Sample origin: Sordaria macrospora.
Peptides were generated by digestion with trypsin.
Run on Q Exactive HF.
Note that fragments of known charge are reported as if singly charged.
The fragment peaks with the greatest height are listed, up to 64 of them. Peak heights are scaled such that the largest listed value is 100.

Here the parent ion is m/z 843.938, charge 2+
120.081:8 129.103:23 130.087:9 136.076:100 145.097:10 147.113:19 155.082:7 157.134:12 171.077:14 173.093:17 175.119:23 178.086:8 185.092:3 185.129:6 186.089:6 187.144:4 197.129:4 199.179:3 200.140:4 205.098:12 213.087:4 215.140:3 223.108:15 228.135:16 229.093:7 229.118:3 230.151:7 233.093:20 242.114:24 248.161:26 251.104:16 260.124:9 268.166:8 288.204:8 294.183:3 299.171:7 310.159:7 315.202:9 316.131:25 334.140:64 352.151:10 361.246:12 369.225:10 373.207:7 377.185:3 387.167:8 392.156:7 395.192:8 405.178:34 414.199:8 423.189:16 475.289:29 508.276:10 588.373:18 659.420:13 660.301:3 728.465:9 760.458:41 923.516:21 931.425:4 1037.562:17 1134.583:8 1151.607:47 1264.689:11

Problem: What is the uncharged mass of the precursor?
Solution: The m/z less the proton mass (1.00728), all multiplied by 2, is 1685.861 Da.

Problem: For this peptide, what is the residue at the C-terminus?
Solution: That is lysine (K).

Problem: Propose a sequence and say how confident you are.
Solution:
1. YSTAINNYTALNLTK - 99%

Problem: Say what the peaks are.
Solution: y(1)+ (147.113); y(2)+ (248.161); y(3)+ (361.246); y(4)+ (475.289); y(5)+ (588.373); y(7)+ (760.458); y(8)+ (923.516); y(9)+ (1037.562); y(10)+ (1151.607); y(11)+ (1264.689); b(2)+ (251.104); b(3)+ (352.151); b(4)+ (423.189); y(1)-H2O+ (129.103); y(1)-NH3+ (130.087); y(2)-H2O+ (230.151); y(10)-NH3+ (1134.583); b(2)-H2O+ (233.093); b(3)-H2O+ (334.140); b(4)-H2O+ (405.178); a(2)+ (223.108); a(4)+ (395.192); int. TA-CO (145.097); int. TA-H2O (155.082); int. AI-CO (157.134); int. TA (173.093); int. AI (185.129); int. LT-CO (187.144); int. LT-H2O (197.129); int. IN-CO (200.140); int. LT (215.140); int. IN (228.135); int. NN (229.093); int. STA-H2O (242.114); int. STA (260.124); int. AIN (299.171); int. STAI (373.207); int. NNY (392.156); imm(Y) (136.076)

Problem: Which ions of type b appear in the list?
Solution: b2, b3 and b4.

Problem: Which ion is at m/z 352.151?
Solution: mz=352.151; ion=b(3)+; description=the first 3 residues (YST), charge 1+